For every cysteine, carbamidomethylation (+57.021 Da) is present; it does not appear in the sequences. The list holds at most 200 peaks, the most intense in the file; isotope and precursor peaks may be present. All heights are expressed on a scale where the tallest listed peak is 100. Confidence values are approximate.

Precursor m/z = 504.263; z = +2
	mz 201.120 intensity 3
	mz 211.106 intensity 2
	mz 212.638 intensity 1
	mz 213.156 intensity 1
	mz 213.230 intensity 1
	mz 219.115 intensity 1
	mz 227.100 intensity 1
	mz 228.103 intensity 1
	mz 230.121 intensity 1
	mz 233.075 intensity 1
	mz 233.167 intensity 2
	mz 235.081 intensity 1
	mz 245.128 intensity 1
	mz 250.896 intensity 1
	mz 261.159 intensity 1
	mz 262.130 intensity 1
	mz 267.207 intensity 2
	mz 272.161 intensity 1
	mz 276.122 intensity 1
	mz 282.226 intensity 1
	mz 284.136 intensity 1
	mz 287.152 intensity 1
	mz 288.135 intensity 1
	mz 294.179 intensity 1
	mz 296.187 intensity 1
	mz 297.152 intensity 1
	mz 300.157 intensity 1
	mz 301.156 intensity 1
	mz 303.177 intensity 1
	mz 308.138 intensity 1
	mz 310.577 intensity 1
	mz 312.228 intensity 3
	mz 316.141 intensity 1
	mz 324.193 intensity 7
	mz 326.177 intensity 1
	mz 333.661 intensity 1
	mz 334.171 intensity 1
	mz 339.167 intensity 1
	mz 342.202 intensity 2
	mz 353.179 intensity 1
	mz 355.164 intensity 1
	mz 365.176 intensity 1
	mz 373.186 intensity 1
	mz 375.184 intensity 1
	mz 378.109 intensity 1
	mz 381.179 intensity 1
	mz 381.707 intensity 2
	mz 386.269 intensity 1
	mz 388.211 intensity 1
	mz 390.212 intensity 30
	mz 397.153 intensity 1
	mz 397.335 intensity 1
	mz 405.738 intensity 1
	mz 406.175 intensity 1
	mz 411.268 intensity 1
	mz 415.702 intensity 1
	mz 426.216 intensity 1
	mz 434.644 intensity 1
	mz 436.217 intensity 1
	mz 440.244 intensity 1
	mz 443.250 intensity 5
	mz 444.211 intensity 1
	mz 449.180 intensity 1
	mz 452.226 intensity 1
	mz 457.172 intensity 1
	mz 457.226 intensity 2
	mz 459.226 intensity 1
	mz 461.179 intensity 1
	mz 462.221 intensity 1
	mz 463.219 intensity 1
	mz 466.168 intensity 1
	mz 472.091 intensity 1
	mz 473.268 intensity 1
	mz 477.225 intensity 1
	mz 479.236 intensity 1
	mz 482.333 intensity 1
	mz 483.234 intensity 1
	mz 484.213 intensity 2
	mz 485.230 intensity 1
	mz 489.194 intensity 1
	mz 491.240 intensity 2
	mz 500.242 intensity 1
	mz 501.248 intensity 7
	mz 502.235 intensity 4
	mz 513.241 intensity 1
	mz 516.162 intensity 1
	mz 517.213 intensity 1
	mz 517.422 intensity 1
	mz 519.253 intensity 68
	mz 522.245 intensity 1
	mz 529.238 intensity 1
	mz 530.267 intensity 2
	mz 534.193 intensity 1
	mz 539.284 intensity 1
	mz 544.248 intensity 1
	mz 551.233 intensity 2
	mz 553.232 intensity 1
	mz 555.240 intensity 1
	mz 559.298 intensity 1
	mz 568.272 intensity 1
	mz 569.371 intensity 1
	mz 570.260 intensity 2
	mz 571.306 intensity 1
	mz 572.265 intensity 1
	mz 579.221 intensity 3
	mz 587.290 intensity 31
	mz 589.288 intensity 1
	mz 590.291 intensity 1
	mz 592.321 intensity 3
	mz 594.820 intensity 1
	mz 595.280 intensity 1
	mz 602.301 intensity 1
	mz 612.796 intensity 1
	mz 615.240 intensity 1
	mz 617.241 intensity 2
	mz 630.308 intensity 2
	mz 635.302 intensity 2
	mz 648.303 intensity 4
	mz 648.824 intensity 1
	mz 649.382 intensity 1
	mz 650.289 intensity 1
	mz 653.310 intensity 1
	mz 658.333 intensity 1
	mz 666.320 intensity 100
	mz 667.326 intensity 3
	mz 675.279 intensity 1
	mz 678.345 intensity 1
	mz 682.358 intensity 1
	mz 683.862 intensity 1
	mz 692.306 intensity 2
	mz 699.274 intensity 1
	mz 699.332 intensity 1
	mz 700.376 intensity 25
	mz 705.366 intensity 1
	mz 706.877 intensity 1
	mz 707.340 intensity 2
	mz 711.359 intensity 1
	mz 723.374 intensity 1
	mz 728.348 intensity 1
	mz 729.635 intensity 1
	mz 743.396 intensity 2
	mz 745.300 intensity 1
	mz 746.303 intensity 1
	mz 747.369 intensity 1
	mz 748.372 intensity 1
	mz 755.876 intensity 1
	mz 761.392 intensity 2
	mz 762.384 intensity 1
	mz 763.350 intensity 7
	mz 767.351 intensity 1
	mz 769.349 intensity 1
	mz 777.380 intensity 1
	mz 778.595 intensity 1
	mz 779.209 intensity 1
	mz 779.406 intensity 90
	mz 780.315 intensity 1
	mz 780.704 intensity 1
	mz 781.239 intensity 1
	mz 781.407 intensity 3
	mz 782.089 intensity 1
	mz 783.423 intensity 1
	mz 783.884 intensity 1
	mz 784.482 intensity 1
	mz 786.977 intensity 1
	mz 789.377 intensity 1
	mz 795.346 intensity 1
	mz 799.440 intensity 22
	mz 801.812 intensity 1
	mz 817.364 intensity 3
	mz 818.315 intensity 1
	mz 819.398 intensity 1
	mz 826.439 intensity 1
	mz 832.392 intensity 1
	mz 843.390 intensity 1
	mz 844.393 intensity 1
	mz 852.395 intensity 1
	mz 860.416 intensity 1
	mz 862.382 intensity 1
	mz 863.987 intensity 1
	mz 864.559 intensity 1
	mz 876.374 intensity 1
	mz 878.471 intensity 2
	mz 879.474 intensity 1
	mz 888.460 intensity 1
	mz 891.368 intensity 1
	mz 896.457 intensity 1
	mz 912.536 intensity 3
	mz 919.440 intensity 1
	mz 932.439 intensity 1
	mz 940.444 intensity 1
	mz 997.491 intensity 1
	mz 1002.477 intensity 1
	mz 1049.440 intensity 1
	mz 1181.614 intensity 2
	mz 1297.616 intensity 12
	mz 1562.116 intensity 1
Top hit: EVLFESQR, probability 0.99
Modifications: none
Monoisotopic mass: 1006.5084 Da
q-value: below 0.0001
Order taken from the database: Q7-R8
Peaks accounted for:
211.106  b2-H2O
233.167  int. LF-CO
261.159  int. LF
303.177  y2
324.193  b3-H2O
333.661  y5++
342.202  b3
373.186  y3-NH3
390.212  y3
519.253  y4
666.320  y5
667.326  y5 13C
761.392  y6-H2O
762.384  y6-NH3
779.406  y6
878.471  y7
879.474  y7 13C

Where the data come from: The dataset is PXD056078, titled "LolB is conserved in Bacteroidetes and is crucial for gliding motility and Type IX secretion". Sample source (organism): Flavobacterium johnsoniae. Membranes pelleted by ultracentrifugation, inner membrane solubilized with N-lauroylsarcosine; FASP trypsin digestion; nanoElute2 60 min gradient, C18 25 cm column; timsTOF Pro PASEF; PEAKS label-free quantification. Protein digestion was performed with trypsin. MS used: timsTOF Pro.